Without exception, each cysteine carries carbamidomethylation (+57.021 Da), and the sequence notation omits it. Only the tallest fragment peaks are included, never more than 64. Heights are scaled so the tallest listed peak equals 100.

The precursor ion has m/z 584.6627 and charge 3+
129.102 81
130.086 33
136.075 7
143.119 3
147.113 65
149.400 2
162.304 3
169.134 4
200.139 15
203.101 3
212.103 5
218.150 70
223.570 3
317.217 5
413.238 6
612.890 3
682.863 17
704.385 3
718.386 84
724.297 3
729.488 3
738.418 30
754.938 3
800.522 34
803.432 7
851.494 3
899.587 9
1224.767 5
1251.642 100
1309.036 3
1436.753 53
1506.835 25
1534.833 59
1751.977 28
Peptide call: CRPRPWLLGDIAVAK [fairly high, 90%]
Modifications: only the fixed ones
Intensity explained: 76%
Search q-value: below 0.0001
Protein: Uncharacterized protein (NVIE_026590, A0A060HNA2)
Residues: 157-171
Observed mass: 1750.966 Da
Stretches of unproven order: C1-D10
What each peak is: y1 = 147.113, y2 = 218.150, y3 = 317.217, b10 = 1251.642, b11(2+) = 682.863, b12(2+) = 718.386, b13 = 1534.833, b14(2+) = 803.432, y1-H2O = 129.102, y1-NH3 = 130.086, y2-H2O = 200.139, a13 = 1506.835, prec = 1751.977

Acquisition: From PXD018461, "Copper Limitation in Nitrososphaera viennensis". The material is from Nitrososphaera viennensis EN76. Conditions of this sample: strain: EN76; material: cells; treatment: copper limitation (TETA chelator); time: 13 days; extract: TRIzol protein extract. Digestion protease: trypsin. The mass spectrometer was Q Exactive Plus. The software merged each recognised isotope cluster into one peak at charge 1.